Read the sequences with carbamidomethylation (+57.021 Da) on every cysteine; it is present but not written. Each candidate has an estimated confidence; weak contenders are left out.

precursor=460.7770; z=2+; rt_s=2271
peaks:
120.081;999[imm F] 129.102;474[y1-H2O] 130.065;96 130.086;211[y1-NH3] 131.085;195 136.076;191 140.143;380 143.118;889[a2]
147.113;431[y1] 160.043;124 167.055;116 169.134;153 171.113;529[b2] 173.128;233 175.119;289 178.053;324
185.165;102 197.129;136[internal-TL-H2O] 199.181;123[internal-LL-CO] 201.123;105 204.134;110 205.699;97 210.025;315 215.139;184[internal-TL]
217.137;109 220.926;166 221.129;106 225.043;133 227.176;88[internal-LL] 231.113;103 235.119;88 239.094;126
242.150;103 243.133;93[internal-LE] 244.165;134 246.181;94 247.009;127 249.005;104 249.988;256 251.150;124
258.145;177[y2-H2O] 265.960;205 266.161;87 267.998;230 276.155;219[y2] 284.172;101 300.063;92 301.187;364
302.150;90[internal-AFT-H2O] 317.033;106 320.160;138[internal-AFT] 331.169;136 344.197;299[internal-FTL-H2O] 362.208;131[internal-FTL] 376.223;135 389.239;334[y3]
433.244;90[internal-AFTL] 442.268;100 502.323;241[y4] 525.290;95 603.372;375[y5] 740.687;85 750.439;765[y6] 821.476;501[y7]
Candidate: VAFTLLEK - 0.99
Chemical formula: C44H73N9O12 | Calculated monoisotopic mass: 919.5379 Da | Precursor error: +1.7 ppm | Bond coverage: 7 of 7 | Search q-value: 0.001 | Protein match: Synaptobrevin homolog YKT6 (YKT6, O15498) | Location: 89-96 | Taxon: Homo sapiens | Order not fixed by the main ion series: none

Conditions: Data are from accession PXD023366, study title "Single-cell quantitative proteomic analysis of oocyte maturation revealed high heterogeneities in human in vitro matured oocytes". Species sampled: Homo sapiens. Conditions of this sample: material: oocyte (single cell); time: germinal vesicle stage; treatment: none (immature). The digestion used trypsin. Mass spectrometer: Q Exactive HF. Fragmentation method: HCD.